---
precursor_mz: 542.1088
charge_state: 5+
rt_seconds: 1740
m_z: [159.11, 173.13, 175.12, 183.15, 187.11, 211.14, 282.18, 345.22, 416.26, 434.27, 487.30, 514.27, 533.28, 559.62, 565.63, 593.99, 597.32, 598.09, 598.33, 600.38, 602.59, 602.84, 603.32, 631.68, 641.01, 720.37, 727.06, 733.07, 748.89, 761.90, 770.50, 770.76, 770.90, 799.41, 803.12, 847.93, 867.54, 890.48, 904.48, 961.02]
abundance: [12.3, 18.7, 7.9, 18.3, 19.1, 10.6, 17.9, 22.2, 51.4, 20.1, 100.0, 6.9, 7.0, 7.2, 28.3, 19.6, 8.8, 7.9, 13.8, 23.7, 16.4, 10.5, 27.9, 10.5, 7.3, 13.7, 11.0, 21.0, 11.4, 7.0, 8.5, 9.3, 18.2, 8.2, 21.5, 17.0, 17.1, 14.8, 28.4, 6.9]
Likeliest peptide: VSLPLSEDHSVLRPAHTPGLIAAAVR
Assignment confidence: very likely
PTMs: none
Molecular formula: C120H200N36O35
Theoretical neutral mass: 2705.4977 Da
Mass error: +3.7 ppm
Share of listed intensity explained: 54%
Backbone bonds with an ion: 11 of 25
Neutral mass: 2705.508 Da
Residues whose order the peaks leave open: V1-S2, S6-T17, G19-L20, A24-V25
Peak annotations: 159.11 -> a2, 175.12 -> y1, 183.15 -> internal LP-CO, 187.11 -> b2, 211.14 -> internal LP, 282.18 -> b3-H2O, 345.22 -> y3, 416.26 -> y4, 434.27 -> y9++, 487.30 -> y5, 600.38 -> y6, 733.07 -> y21+++, 770.50 -> y8, 770.76 -> y22+++, 803.12 -> y23+++, 867.54 -> y9

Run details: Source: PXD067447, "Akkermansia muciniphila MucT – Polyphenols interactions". The sample was prepared from Akkermansia muciniphila ATCC BAA-835. Sample conditions: strain: MucT (ATCC BAA-835); material: cells; medium: basal medium; treatment: vehicle control; time: 21 h. The protein sample was treated with trypsin for digestion. Note that the data were acquired on Orbitrap Exploris 480 with HCD fragmentation.